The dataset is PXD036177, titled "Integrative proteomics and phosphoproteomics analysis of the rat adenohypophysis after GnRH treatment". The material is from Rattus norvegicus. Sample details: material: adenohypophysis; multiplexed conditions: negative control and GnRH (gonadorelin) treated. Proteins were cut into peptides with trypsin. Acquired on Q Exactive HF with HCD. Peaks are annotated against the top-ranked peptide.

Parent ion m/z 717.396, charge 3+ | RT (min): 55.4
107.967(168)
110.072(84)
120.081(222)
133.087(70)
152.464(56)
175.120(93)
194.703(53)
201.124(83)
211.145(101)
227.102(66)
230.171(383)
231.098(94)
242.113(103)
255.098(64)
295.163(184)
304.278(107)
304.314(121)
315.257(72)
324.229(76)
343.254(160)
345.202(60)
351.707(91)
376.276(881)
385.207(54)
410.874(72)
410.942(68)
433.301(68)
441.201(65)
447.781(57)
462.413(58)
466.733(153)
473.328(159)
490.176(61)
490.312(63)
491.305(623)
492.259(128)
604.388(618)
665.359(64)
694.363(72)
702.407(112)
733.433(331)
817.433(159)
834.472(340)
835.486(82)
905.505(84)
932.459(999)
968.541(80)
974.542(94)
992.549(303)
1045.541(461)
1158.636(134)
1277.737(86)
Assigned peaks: 120.081 [imm. F]; 201.124 [LS internal]; 211.145 [PL internal]; 230.171 [tag ion]; 231.098 [TE internal]; 345.202 [b1+]; 376.276 [y1+]; 441.201 [PLN[+0.9840]D internal]; 491.305 [y2+]; 492.259 [b2+]; 604.388 [y3+]; 702.407 [b4+]; 733.433 [y4+]; 817.433 [b5+]; 834.472 [y5+]; 905.505 [y6+]; 932.459 [b6+]; 974.542 [y7-H2O+]; 992.549 [y7+]; 1045.541 [b7+]; 1158.636 [b8+]
Best candidate: [+229.1629]-DFPLN[+0.9840]DLLSATELDK[+229.1629] - 99%
Mods: a TMT 6/10/11-plex tag on the N-terminus, deamidation on N5 and a TMT 6/10/11-plex tag on K15; Molecular formula: C91[13C]8H158N18[15N]2O32; Bond coverage: 13 of 14; Measured neutral mass: 2149.166 Da